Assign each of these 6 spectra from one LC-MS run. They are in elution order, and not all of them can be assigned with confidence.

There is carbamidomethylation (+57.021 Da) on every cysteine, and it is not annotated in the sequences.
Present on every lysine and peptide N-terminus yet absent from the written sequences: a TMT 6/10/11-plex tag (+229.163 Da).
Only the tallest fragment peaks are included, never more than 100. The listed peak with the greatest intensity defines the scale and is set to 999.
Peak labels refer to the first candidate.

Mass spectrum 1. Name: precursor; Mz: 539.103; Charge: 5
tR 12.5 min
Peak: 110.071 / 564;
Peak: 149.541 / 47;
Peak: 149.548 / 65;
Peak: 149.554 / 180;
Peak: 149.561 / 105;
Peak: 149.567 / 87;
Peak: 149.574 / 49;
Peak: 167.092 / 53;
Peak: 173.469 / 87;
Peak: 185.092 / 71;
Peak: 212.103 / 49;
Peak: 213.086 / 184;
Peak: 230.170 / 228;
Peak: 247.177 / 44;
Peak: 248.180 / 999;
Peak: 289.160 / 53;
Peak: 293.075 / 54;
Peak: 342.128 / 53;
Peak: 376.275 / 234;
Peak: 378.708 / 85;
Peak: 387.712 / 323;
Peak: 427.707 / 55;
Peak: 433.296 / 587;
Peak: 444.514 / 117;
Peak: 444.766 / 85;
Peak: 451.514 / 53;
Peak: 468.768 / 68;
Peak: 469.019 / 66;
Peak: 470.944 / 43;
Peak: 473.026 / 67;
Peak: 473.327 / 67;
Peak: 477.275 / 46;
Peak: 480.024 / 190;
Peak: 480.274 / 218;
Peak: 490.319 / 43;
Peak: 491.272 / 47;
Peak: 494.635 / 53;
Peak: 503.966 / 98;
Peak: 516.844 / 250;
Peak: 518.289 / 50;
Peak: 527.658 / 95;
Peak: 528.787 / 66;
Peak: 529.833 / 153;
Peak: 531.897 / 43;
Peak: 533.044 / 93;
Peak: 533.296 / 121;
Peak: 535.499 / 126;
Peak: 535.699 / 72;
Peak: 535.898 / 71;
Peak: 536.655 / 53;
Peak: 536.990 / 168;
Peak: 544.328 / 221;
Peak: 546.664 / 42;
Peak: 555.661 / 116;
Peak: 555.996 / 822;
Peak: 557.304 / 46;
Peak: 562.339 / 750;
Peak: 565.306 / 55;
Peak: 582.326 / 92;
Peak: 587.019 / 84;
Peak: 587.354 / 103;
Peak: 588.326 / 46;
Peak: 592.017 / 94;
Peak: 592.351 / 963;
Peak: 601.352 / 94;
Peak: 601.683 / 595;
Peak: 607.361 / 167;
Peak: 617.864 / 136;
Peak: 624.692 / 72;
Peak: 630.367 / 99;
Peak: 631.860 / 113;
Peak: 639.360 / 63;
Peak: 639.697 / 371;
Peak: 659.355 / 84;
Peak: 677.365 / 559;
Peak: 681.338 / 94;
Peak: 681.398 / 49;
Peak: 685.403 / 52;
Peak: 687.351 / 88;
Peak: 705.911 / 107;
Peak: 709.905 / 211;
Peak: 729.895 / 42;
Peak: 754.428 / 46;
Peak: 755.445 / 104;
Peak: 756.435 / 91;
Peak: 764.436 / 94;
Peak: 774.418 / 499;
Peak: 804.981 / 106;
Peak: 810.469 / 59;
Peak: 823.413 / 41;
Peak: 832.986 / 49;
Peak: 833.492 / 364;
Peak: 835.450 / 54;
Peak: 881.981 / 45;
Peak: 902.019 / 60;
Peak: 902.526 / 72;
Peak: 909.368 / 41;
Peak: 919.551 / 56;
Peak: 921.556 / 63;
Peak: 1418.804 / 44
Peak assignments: nothing assigned
Top hit: unassigned

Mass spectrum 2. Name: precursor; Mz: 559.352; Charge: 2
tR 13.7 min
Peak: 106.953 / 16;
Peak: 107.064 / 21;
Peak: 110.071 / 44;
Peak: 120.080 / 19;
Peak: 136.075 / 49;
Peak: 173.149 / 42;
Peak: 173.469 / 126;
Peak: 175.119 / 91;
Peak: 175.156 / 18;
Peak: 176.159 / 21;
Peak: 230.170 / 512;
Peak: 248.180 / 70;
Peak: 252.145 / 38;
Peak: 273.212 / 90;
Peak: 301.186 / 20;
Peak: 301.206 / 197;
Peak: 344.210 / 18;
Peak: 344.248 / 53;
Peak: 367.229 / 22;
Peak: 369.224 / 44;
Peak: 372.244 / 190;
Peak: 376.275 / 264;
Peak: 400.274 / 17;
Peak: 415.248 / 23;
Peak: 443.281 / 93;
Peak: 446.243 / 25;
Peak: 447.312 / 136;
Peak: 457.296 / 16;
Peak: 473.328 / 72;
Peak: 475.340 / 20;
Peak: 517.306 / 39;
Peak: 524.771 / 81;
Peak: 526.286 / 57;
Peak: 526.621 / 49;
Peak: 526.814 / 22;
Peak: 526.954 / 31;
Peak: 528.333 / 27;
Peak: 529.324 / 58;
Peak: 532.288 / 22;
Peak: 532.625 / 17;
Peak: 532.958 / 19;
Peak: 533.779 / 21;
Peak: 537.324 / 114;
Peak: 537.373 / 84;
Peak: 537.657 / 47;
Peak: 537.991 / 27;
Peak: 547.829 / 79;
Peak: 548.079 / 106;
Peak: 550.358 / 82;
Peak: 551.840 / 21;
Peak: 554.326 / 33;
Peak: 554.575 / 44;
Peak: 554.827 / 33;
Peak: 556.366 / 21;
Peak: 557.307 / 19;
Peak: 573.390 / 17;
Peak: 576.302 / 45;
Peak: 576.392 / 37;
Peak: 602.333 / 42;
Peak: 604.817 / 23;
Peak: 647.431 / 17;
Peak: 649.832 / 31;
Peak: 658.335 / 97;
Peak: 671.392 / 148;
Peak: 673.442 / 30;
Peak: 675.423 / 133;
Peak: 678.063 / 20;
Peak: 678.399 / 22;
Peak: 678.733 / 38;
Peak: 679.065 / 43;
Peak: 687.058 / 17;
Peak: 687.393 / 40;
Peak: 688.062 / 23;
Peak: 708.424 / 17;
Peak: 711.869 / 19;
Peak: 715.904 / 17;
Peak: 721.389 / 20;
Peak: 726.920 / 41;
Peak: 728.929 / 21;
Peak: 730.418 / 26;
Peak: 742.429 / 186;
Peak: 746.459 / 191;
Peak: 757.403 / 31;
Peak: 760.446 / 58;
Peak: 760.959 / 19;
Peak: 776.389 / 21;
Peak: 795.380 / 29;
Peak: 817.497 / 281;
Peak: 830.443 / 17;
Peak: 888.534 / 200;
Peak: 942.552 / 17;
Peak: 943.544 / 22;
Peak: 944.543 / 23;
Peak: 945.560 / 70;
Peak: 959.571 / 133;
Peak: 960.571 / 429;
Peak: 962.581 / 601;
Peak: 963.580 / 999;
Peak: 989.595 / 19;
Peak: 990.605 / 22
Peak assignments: y1 +K 376.275; y2 +A 447.312; y4 +DL 675.423; y5 +A 746.459; y6 +A 817.497; b1 +A 301.206; b2 +A 372.244; b3 +A 443.281; b5 +DL 671.392; b6 +A 742.429; a1 273.212; a2 344.248; intact tag 230.170
Top hit: AAADLAK, 25%

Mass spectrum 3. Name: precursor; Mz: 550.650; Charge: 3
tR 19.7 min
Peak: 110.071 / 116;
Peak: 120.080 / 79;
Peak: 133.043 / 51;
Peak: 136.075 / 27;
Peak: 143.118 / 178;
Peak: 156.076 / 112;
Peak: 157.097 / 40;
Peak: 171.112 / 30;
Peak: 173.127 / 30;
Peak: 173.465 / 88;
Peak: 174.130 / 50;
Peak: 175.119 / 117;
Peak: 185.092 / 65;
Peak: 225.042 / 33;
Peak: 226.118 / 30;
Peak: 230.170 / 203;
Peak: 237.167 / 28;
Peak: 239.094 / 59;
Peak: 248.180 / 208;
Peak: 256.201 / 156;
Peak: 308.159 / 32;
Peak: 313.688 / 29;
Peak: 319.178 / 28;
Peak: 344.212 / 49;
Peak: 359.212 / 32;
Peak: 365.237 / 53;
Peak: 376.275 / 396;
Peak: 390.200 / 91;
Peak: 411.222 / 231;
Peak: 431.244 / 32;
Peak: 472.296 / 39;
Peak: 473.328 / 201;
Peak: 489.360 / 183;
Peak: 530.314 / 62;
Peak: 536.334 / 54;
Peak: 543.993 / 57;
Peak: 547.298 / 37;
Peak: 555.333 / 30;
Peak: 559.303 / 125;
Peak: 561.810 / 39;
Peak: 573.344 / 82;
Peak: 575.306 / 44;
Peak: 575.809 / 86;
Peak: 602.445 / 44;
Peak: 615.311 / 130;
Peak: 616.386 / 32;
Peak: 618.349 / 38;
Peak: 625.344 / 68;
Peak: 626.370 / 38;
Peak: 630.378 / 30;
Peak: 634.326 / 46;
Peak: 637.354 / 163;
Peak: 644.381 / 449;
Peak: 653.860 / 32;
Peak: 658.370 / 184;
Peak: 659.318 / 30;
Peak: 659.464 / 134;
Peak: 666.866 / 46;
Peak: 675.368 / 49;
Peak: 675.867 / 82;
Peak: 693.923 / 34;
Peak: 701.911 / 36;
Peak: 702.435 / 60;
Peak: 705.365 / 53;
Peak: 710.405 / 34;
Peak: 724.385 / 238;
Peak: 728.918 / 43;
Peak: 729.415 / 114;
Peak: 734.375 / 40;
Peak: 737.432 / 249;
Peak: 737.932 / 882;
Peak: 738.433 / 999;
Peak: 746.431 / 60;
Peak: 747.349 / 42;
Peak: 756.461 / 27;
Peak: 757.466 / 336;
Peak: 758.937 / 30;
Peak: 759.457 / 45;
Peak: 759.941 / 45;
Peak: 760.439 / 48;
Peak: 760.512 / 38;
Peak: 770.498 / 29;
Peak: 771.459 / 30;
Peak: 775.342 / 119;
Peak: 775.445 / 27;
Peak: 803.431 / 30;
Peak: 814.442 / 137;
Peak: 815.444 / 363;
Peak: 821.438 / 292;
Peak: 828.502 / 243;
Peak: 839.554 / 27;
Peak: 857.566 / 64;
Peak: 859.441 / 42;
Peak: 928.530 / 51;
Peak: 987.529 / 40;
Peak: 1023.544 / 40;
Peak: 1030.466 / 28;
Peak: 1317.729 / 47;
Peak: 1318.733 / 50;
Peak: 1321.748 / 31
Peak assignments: nothing assigned
Top hit: no reliable match

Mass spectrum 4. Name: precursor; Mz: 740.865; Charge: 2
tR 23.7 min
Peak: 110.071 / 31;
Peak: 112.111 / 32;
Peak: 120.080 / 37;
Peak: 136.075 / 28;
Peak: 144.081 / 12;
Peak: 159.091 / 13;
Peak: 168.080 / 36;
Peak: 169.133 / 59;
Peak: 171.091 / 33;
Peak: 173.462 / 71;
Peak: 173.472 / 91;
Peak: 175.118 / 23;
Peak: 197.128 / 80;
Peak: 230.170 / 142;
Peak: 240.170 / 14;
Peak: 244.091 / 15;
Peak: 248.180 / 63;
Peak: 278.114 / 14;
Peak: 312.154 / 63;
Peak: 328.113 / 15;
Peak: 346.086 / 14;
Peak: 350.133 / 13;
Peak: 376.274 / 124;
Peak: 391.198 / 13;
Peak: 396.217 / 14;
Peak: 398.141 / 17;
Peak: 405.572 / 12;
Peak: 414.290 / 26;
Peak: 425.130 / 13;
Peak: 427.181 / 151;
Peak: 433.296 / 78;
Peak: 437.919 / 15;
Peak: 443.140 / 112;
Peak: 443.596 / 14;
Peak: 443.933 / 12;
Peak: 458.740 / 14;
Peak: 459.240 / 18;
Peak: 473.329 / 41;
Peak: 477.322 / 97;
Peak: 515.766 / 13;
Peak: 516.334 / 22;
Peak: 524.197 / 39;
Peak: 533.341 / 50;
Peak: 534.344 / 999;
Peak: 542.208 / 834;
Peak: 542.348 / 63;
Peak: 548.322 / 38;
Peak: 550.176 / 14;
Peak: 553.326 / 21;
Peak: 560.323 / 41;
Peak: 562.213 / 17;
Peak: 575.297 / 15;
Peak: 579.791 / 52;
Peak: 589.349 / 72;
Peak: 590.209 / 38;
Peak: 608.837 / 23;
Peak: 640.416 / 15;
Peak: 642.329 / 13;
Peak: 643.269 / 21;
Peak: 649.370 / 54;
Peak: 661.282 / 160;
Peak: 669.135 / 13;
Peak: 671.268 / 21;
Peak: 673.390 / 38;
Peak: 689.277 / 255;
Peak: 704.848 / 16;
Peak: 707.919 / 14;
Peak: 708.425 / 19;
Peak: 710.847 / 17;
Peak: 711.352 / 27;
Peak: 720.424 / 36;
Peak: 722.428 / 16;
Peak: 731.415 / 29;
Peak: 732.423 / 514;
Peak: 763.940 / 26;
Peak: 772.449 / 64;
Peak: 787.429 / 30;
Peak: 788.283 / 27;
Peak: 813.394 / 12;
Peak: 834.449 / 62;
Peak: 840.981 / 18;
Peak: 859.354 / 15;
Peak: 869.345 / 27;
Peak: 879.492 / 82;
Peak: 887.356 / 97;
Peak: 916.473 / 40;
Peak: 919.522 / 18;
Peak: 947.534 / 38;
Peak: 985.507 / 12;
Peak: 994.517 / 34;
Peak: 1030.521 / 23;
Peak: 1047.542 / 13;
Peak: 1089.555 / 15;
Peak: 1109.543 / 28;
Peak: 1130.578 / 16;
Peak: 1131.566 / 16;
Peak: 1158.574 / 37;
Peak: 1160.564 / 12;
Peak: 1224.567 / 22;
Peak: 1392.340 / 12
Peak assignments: nothing assigned
Top hit: unassigned

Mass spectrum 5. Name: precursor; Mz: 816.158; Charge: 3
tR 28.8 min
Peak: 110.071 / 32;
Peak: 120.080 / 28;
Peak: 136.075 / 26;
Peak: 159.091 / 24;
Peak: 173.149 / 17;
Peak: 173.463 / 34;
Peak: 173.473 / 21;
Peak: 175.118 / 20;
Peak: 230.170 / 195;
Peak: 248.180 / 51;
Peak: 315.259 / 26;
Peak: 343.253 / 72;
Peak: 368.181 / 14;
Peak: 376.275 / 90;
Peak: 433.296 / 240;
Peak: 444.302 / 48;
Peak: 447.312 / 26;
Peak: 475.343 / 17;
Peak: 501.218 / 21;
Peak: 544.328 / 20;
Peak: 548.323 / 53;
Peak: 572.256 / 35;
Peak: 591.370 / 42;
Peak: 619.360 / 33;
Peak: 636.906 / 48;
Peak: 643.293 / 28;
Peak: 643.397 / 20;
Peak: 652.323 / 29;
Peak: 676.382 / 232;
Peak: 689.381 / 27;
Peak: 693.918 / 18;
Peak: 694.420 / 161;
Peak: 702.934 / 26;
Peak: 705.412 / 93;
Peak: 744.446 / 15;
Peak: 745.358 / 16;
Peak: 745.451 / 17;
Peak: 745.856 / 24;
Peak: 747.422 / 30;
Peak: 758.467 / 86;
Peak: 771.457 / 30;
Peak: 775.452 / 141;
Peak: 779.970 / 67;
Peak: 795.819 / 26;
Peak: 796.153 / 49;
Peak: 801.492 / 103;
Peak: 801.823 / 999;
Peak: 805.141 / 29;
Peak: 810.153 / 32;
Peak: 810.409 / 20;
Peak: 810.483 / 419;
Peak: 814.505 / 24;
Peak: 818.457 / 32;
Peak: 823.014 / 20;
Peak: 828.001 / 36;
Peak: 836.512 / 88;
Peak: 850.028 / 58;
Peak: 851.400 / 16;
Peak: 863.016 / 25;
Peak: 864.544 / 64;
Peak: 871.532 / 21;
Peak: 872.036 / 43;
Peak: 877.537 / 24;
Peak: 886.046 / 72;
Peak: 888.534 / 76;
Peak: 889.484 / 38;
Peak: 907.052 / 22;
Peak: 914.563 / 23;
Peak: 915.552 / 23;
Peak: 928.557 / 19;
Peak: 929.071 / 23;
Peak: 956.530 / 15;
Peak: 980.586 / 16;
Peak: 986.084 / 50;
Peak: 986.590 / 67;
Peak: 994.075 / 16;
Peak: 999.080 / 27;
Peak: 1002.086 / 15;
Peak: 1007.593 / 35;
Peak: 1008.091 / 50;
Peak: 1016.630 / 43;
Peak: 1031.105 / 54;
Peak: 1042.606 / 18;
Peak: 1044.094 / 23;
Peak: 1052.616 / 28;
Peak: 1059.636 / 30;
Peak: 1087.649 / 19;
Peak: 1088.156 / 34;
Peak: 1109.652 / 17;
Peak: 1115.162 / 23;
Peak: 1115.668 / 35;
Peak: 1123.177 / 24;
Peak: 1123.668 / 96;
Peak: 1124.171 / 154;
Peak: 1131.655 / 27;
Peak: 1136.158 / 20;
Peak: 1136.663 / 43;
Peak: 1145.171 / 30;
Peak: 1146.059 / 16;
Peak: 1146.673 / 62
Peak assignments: nothing assigned
Top hit: unassigned

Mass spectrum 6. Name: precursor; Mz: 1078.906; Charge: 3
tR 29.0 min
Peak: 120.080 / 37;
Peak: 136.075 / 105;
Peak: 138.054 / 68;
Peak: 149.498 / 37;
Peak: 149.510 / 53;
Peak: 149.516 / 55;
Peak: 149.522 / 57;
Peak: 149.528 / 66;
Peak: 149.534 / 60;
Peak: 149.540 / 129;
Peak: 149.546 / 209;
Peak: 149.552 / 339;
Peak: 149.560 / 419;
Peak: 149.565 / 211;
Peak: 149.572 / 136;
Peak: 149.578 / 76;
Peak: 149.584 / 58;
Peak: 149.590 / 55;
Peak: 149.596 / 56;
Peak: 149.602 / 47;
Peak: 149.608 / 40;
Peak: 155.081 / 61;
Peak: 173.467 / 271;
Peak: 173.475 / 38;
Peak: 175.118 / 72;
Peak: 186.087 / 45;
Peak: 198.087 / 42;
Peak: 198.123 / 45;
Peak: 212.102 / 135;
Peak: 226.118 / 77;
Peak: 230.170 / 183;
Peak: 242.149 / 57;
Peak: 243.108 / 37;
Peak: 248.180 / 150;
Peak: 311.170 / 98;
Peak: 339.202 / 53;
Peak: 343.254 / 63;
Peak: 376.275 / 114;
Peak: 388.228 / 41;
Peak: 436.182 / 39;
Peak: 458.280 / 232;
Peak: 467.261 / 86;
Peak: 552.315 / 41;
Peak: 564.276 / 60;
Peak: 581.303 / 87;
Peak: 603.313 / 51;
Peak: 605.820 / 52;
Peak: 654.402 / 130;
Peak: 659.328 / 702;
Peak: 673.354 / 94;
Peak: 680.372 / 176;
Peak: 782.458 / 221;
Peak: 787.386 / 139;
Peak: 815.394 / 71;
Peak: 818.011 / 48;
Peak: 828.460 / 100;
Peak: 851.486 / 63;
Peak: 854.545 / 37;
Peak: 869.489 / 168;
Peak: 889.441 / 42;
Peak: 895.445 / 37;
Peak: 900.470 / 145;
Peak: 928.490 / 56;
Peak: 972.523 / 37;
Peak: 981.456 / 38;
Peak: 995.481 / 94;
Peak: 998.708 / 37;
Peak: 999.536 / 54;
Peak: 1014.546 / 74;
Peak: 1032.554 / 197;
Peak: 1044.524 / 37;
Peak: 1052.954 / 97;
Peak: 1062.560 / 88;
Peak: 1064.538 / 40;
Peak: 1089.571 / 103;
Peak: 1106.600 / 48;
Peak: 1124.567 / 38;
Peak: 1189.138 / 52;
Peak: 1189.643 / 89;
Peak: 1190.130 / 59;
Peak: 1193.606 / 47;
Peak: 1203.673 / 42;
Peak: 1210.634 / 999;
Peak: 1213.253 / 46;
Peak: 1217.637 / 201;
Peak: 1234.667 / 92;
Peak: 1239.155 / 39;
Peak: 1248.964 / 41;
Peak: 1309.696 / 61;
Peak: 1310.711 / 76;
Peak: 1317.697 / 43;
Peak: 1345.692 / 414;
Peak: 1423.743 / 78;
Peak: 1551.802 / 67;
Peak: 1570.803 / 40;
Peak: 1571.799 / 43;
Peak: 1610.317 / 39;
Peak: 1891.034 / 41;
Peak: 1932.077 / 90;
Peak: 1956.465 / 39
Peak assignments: y1 +R 175.118; y7 659.328; y8 +Q 787.386; y9 +L 900.470; y10 +V 999.536; y12 +PN 1210.634; y12 2+ 605.820; y13 +V 1309.696; y14 +N 1423.743; y15 +Q 1551.802; b1 +L 343.254; b2 +D 458.280; b4 +PV 654.402; b5 +Q 782.458; b6 +S 869.489; b7 +Y 1032.554; b8 +G 1089.571; b9 +Q 1217.637; b10 +Q 1345.692; b13 +PGA 1570.803; y12-NH3 1193.606; b6-H2O 851.486; b7-H2O 1014.546; a9 1189.643; a10 1317.697; int PG 155.081; int GQ 186.087; int QP-CO 198.123; int PN 212.102; int QP 226.118; int LQ 242.149; int QN 243.108; int NVP 311.170; int LQP 339.202; int QSYG 436.182; int PGALQ 467.261; int PNVLQ 552.315; int PGALQN 581.303; Imm-Y 136.075; intact tag 230.170; y13 isotope 1310.711; b13 isotope 1571.799
Top hit: LDPVQSYGQQPGALQNVPNVLQPGGMAAR, 90%
Calculated monoisotopic mass: 3233.6818 Da
Bond coverage: 19 of 28
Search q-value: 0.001
Protein match: Putative WD repeat protein (CTHT_0047760, G0SAT9)

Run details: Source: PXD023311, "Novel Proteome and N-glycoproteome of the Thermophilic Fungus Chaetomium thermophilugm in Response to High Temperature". Material from Thermochaetoides thermophila was analysed. Experimental condition: strain: CGMCC 3.17990; material: mycelium; medium: CCM medium; time: 3 days growth; temperature: 30, 50 and 55 °C mixed in one TMT set; fraction: 1. Digest: trypsin. Fragmentation was carried out by HCD, with Q Exactive Plus as the instrument.